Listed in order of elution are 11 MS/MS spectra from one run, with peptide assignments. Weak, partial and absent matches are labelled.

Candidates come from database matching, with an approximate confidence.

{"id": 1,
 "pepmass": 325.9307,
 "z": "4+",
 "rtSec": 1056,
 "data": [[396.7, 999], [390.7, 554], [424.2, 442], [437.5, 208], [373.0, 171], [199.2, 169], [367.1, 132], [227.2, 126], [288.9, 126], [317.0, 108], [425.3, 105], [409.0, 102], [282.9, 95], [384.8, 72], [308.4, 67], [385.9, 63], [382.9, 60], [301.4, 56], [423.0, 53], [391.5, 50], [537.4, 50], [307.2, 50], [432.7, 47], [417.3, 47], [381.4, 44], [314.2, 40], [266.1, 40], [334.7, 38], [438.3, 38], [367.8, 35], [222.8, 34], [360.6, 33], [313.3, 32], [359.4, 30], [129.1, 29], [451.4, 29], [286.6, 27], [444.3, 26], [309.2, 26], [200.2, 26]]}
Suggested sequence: IADHPVHSPSLK
Match probability: 99%
Mods: none | Mass error: +0.1 ppm | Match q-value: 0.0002 | Stretches of unproven order: D3-H4, P5-V6, H7-S8, P9-K12
Identified fragments: {"288.9": "y8^3+", "317.0": "b6^2+", "373.0": "y10^3+", "396.7": "y11^3+", "444.3": "y4"}

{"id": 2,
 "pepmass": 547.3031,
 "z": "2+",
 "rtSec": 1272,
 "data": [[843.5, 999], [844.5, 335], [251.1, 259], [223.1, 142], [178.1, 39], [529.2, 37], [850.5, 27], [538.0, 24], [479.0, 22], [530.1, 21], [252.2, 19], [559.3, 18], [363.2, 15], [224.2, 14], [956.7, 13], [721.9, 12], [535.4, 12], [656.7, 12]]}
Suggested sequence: HIPVIASNDK
Match probability: 60%
Identified fragments: {"223.1": "a2", "251.1": "b2", "479.0": "y9^2+", "843.5": "y8", "844.5": "y8 isotope"}

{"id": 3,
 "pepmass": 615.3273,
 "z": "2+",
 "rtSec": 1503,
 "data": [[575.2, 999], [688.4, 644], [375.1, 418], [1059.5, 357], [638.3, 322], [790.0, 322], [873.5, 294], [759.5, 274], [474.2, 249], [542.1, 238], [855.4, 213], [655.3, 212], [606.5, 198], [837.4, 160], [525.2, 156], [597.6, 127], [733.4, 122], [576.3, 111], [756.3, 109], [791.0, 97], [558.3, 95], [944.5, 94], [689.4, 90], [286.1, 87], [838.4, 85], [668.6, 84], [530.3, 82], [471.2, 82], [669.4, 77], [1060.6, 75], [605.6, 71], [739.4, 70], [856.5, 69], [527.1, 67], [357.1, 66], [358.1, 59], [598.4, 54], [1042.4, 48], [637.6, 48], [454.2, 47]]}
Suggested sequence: AVDANAITVNNK
Match probability: 99%
Mods: none | Mass error: -0.9 ppm | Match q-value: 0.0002 | Stretches of unproven order: A1-V2, N10-K12
Identified fragments: {"286.1": "b3", "375.1": "y3", "454.2": "b5-NH3", "471.2": "b5", "474.2": "y4", "525.2": "b6-NH3", "530.3": "y10^2+", "542.1": "b6", "558.3": "y5-NH3", "575.2": "y5", "576.3": "y5 isotope", "606.5": "precursor-H2O^2+", "638.3": "b7-NH3", "655.3": "b7", "688.4": "y6", "689.4": "y6 isotope", "739.4": "b8-NH3", "756.3": "b8", "759.5": "y7", "837.4": "b9-H2O", "855.4": "b9", "873.5": "y8", "944.5": "y9", "1042.4": "y10-NH3", "1059.5": "y10", "1060.6": "y10 isotope"}

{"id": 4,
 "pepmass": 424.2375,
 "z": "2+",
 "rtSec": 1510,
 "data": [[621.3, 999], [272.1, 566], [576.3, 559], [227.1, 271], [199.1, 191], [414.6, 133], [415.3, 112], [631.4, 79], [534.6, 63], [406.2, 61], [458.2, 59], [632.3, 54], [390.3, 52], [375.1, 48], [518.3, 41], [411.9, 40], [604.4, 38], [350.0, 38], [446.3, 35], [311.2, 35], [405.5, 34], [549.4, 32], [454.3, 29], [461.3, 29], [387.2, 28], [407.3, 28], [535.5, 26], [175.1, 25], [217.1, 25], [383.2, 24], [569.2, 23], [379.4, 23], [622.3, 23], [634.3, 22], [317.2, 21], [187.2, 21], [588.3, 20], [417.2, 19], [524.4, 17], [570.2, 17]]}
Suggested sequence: IIYADPR
Match probability: 99%
Mods: none | Mass error: +0.6 ppm | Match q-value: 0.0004 | Stretches of unproven order: none
Identified fragments: {"175.1": "y1", "199.1": "a2", "227.1": "b2", "272.1": "y2", "311.2": "y5^2+", "387.2": "y3", "390.3": "b3", "415.3": "precursor-H2O^2+", "458.2": "y4", "461.3": "b4", "576.3": "b5", "621.3": "y5", "622.3": "y5 isotope"}

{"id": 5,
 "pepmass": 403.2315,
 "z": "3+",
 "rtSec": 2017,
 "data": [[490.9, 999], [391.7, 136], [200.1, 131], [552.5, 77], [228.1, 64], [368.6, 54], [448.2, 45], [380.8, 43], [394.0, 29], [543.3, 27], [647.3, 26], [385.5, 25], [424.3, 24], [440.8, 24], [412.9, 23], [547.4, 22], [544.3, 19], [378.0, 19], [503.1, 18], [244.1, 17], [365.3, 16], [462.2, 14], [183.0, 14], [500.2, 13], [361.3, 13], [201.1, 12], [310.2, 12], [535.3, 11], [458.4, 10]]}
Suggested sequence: NIGVIAHIDAGK
Match probability: 90%
Mods: none | Mass error: +0.5 ppm | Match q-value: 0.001 | Stretches of unproven order: G3-V4, I5-K12
Identified fragments: {"200.1": "a2", "228.1": "b2", "412.9": "y8^2+", "490.9": "y10^2+", "547.4": "y11^2+"}

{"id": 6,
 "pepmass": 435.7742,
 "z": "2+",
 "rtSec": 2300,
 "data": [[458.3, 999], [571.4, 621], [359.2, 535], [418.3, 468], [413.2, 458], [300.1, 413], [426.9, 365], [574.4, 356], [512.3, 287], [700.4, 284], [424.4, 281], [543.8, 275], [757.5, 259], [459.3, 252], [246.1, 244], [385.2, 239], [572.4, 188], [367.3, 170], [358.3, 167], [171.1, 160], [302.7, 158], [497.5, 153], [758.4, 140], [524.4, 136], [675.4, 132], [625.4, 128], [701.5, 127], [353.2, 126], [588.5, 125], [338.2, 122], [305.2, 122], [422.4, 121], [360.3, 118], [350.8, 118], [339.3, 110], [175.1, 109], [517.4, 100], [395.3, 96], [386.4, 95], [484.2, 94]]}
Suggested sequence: LGEIVLAR
Match probability: 99%
Mods: none | Mass error: +0.5 ppm | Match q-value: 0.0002 | Stretches of unproven order: none
Identified fragments: {"171.1": "b2", "175.1": "y1", "246.1": "y2", "300.1": "b3", "350.8": "y6^2+", "359.2": "y3", "360.3": "y3 isotope", "395.3": "b4-H2O", "413.2": "b4", "426.9": "precursor-H2O^2+", "458.3": "y4", "459.3": "y4 isotope", "512.3": "b5", "571.4": "y5", "572.4": "y5 isotope", "625.4": "b6", "700.4": "y6", "701.5": "y6 isotope", "757.5": "y7", "758.4": "y7 isotope"}

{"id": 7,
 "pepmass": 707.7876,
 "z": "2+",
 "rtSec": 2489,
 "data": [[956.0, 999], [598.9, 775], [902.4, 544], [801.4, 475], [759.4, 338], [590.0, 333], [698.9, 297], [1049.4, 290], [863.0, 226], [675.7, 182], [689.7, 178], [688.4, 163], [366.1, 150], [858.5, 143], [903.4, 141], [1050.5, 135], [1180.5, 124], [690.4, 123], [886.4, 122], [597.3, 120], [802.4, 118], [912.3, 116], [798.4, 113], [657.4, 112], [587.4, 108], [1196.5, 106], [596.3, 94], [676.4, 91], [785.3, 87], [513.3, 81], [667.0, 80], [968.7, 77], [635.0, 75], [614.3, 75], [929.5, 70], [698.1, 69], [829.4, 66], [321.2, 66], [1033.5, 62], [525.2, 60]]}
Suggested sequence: SMFFTGM(+15.99)DM(+15.99)STK
Match probability: 90%
Mods: oxidation on M7 and oxidation on M9 | Mass error: -0.6 ppm | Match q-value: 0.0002 | Stretches of unproven order: S1-M2, G6-M7, D8-K12
Identified fragments: {"366.1": "b3", "513.3": "b4", "525.2": "y9^2+", "590.0": "y10-H2O^2+", "596.3": "b5-H2O", "597.3": "y5", "598.9": "y10^2+", "614.3": "b5", "698.9": "precursor-H2O^2+", "801.4": "y7", "802.4": "y7 isotope", "902.4": "y8", "903.4": "y8 isotope", "1049.4": "y9", "1050.5": "y9 isotope", "1196.5": "y10"}

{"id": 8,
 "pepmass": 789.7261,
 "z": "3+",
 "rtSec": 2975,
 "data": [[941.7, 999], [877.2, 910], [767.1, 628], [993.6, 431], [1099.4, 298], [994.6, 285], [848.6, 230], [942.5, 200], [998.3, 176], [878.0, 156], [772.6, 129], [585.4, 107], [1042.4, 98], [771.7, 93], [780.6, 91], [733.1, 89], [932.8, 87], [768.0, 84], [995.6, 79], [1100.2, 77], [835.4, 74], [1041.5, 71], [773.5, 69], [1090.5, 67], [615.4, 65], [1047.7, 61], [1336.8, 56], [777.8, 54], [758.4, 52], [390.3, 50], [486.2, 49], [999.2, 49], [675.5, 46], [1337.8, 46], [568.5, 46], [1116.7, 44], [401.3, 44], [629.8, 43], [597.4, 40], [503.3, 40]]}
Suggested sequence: AVDSLEGYPGGVGVMGGEPTIHPK
Match probability: 90%
Mods: none | Mass error: -0.5 ppm | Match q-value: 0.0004 | Stretches of unproven order: A1-V2, P9-I21, H22-K24
Identified fragments: {"486.2": "b5", "585.4": "y18^3+", "597.4": "b6-H2O", "615.4": "b6", "675.5": "y6-NH3", "733.1": "y22^3+", "767.1": "y16^2+", "835.4": "b8", "848.6": "y17^2+", "877.2": "y18^2+", "932.8": "y19-H2O^2+ or b9", "941.7": "y19^2+", "993.6": "b21^2+", "998.3": "y20^2+", "1041.5": "y21^2+", "1099.4": "y22^2+"}

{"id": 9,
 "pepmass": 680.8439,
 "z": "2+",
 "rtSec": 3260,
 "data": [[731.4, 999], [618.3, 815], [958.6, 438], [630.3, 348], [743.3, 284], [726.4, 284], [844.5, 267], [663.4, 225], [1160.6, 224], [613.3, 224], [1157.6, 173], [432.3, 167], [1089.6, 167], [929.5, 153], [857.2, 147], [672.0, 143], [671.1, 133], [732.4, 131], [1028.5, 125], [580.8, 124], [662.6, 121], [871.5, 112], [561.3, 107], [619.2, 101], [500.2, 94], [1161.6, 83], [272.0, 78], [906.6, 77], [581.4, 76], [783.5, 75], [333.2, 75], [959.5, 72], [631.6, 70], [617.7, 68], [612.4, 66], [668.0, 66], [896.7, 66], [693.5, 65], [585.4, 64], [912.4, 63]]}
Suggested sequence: AEAMNILGEVEGK
Match probability: 99%
Mods: none | Mass error: +2.1 ppm | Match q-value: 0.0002 | Stretches of unproven order: A1-E2, G12-K13
Identified fragments: {"272.0": "b3", "333.2": "y3", "432.3": "y4", "500.2": "b5-NH3", "561.3": "y5", "580.8": "y11^2+", "612.4": "b6-H2O", "613.3": "b6-NH3", "618.3": "y6", "619.2": "y6 isotope", "630.3": "b6", "672.0": "precursor-H2O^2+", "726.4": "b7-NH3", "731.4": "y7", "732.4": "y7 isotope", "743.3": "b7", "783.5": "b8-NH3", "844.5": "y8", "912.4": "b9-NH3", "929.5": "b9", "958.6": "y9", "959.5": "y9 isotope", "1028.5": "b10", "1089.6": "y10", "1157.6": "b11", "1160.6": "y11", "1161.6": "y11 isotope"}

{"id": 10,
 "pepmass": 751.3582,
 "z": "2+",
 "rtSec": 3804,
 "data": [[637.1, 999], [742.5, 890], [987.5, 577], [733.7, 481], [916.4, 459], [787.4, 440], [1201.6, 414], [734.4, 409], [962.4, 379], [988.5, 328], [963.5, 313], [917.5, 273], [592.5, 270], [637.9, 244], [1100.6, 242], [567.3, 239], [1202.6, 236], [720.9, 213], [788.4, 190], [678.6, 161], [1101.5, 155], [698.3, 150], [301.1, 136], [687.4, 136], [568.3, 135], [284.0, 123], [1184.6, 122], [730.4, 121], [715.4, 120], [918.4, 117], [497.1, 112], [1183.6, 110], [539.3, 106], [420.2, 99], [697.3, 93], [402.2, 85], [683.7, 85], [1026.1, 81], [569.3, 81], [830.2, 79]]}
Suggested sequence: WNTLAEGYFWSK
Match probability: 99%
Mods: none | Mass error: -1.3 ppm | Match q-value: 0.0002 | Stretches of unproven order: W1-N2, W10-K12
Identified fragments: {"284.0": "b2-NH3", "301.1": "b2", "402.2": "b3", "420.2": "y3", "497.1": "b4-H2O", "567.3": "y4", "687.4": "a6", "697.3": "b6-H2O", "698.3": "b6-NH3", "715.4": "b6", "730.4": "y5", "742.5": "precursor-H2O^2+", "787.4": "y6", "788.4": "y6 isotope", "916.4": "y7", "987.5": "y8", "988.5": "y8 isotope", "1100.6": "y9", "1101.5": "y9 isotope", "1183.6": "y10-H2O", "1184.6": "y10-NH3", "1201.6": "y10", "1202.6": "y10 isotope"}

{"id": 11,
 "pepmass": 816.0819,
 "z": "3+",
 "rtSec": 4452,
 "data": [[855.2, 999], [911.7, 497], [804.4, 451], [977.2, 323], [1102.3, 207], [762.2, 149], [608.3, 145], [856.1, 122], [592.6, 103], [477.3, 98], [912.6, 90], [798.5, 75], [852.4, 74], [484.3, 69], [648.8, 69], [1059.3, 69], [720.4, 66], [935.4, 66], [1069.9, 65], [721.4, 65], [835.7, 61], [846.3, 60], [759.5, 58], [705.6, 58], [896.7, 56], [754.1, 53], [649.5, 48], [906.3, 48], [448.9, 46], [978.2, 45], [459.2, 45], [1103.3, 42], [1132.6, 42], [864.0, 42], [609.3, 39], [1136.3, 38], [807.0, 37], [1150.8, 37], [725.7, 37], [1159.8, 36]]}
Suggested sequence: QDSYMIGELLLTDAHGGLVAASGK
Match probability: 99%
Mods: none | Mass error: +1.2 ppm | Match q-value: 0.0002 | Stretches of unproven order: S3-Y4, G7-E8, T12-D13, G16-K24
Identified fragments: {"448.9": "y10^2+", "477.3": "b4-NH3", "484.3": "y11^2+", "592.6": "y13^2+", "608.3": "b5-NH3 or y19^3+", "648.8": "y14^2+", "705.6": "y15^2+", "720.4": "b6-H2O", "759.5": "y9", "762.2": "y16^2+", "855.2": "y18^2+", "896.7": "y10", "906.3": "b8-H2O", "911.7": "y19^2+", "977.2": "y20^2+", "1102.3": "y22^2+", "1132.6": "b10-H2O", "1159.8": "y23^2+"}

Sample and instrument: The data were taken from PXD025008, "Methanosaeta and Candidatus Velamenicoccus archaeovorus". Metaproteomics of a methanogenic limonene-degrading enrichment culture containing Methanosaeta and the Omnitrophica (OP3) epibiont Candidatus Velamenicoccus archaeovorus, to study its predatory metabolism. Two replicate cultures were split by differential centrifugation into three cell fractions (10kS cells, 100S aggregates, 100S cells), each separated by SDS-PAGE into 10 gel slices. The sample: run type: fraction series; organism: Methanosaeta and Candidatus Velamenicoccus archaeovorus (enrichment culture); material: cells; medium: methanogenic medium with limonene as carbon source; extract: 10 000 S pellet (10kS cells); fraction: gel slice 04. Enzymatic digestion was performed using trypsin. For these measurements the instrument was LTQ Orbitrap Velos and fragmentation was done by CID. Fragment tolerance: 0.5 m/z.